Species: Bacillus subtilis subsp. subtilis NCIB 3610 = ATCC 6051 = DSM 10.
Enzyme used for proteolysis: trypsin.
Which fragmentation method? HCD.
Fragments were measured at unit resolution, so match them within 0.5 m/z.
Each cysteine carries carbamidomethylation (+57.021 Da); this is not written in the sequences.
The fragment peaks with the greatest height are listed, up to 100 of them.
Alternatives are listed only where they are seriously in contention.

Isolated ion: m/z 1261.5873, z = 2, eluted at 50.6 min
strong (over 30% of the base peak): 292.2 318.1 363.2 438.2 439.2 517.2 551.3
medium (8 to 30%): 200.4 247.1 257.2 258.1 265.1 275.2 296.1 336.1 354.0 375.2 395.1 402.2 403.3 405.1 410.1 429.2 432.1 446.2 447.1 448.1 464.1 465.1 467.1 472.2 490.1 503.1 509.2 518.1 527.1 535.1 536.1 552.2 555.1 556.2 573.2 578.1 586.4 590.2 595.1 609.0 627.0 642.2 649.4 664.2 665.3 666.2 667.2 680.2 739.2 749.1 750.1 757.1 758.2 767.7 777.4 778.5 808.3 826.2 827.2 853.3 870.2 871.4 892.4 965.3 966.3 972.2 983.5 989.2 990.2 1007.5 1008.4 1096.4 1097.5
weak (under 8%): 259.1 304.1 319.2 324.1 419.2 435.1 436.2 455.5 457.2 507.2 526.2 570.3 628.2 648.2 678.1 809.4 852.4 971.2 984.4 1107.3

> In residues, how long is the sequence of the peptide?
The peptide is 22 residues long.

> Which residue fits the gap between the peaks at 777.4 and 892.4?
The residue mass of aspartate (D) is 115.0, which matches the gap of 115.0.

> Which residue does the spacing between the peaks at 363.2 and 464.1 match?
The gap comes to 100.9. The residue that fits is threonine (T), residue mass 101.0.

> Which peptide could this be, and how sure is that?
1. AQYTAMCYPDGGTVDDLLIYQK, near certain, 99%

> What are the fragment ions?
257.2 is y2-H2O | 258.1 is y2-NH3 | 275.2 is y2 | 363.2 is b3 | 436.2 is a4 | 438.2 is y3 | 439.2 is y3 13C | 446.2 is b4-H2O | 447.1 is b4-NH3 | 448.1 is b4-NH3 13C | 464.1 is b4 | 507.2 is a5 | 517.2 is b5-H2O | 535.1 is b5 | 551.3 is y4 | 552.2 is y4 13C | 648.2 is b6-H2O | 664.2 is y5 | 665.3 is y5 13C | 666.2 is b6 | 667.2 is b6 13C | 777.4 is y6 | 778.5 is y6 13C | 808.3 is b7-H2O | 826.2 is b7 | 827.2 is b7 13C | 892.4 is y7 | 971.2 is b8-H2O | 972.2 is b8-NH3 | 989.2 is b8 | 990.2 is b8 13C | 1007.5 is y8 | 1008.4 is y8 13C